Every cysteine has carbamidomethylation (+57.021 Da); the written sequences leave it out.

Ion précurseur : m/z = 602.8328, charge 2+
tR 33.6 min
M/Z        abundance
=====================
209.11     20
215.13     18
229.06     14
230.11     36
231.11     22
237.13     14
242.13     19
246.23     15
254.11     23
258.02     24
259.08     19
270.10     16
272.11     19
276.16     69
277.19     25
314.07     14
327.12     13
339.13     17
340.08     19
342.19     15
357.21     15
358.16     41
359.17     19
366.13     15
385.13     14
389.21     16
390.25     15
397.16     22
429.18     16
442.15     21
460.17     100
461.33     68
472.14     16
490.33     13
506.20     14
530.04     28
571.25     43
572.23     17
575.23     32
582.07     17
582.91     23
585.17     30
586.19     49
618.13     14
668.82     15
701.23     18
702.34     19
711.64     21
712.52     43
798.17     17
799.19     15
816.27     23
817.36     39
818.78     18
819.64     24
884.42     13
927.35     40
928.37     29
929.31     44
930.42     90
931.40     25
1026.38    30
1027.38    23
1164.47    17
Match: FKLDLQPSEK
Chance of being right: 0.99
Next best: n/a
PTMs: none | Calculated mass: 1203.6499 Da | Mass error: +0.9 ppm | Share of listed intensity explained: 19% | Bonds covered: 4 of 9 | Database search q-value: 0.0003 | From protein: Tryptophan synthase alpha chain (trpA, P07601) | Location: 2-11
Peak assignments: 258.02 b2-H2O or y2-H2O; 276.16 y2 or b2; 389.21 b3; 442.15 y4-H2O; 460.17 y4; 701.23 y6; 816.27 y7; 929.31 y8

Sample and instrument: Sampled organism(s): Bacillus subtilis subsp. subtilis NCIB 3610 = ATCC 6051 = DSM 10. Experimental condition: strain: NCIB 3610; material: pellicle biofilm cells; time: 28 h. The protease here was trypsin. Frag. method: HCD. Low-resolution MS/MS; allow 0.5 m/z on fragment masses.